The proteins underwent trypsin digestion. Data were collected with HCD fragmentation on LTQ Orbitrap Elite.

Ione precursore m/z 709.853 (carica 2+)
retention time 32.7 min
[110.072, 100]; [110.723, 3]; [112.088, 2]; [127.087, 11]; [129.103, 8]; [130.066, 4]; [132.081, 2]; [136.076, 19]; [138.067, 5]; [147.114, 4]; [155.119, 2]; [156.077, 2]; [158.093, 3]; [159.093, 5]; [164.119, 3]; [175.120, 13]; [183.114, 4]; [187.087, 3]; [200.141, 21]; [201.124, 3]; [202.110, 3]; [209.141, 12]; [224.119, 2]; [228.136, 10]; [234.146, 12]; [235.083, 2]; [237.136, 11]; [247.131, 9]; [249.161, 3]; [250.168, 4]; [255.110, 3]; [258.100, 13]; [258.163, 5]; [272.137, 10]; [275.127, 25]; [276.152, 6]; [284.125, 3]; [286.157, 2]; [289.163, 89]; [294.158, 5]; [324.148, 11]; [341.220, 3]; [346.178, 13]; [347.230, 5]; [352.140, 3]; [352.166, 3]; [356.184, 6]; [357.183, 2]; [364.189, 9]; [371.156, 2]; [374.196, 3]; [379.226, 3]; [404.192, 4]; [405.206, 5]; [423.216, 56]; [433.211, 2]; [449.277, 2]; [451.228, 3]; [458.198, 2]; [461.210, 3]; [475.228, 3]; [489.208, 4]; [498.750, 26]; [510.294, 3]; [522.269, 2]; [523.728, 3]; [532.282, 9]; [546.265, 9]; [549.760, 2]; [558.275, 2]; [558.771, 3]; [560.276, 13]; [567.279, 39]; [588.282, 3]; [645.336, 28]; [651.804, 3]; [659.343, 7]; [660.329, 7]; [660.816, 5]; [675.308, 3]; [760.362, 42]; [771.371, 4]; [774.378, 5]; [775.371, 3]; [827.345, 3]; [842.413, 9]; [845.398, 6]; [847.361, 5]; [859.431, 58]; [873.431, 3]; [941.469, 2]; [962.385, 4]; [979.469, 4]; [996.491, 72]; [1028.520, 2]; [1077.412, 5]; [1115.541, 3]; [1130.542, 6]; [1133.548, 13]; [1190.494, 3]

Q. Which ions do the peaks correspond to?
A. 175.120 y1 +R, 289.163 y2 +N, 404.192 y3 +D, 475.228 y4 +A, 546.265 y5 +A, 645.336 y6 +V, 760.362 y7 +D, 859.431 y8 +V, 996.491 y9 +H, 498.750 y9++, 1133.548 y10 +H, 567.279 y10++, 286.157 b2 +VW, 423.216 b3 +H, 560.276 b4 +H, 659.343 b5 +V, 774.378 b6 +D, 1130.542 b10, 158.093 y1-NH3, 272.137 y2-NH3, 458.198 y4-NH3, 842.413 y8-NH3, 979.469 y9-NH3, 1115.541 y10-H2O, 558.275 y10-H2O++, 558.771 y10-NH3++, 651.804 y11-NH3++, 405.206 b3-H2O, 258.163 a2, 532.282 a4, 209.141 internal HV-CO, 237.136 internal HV, 247.131 internal HH-CO, 275.127 internal HH, 324.148 internal WH, 352.166 internal HVD, 374.196 internal HHV, 461.210 internal WHH, 110.072 imm. H, 112.088 imm. R-NH3, 159.093 imm. W

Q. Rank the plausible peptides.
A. VWHHVDVAADNR 0.99

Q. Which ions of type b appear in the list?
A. b2, b3, b4, b5, b6 and b10.

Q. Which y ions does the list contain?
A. y1, y2, y3, y4, y5, y6, y7, y8, y9 and y10.

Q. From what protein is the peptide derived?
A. Large ribosomal subunit protein uL13m (CAALFM_C101580WA, Q5A8Y6), residues 15 to 26.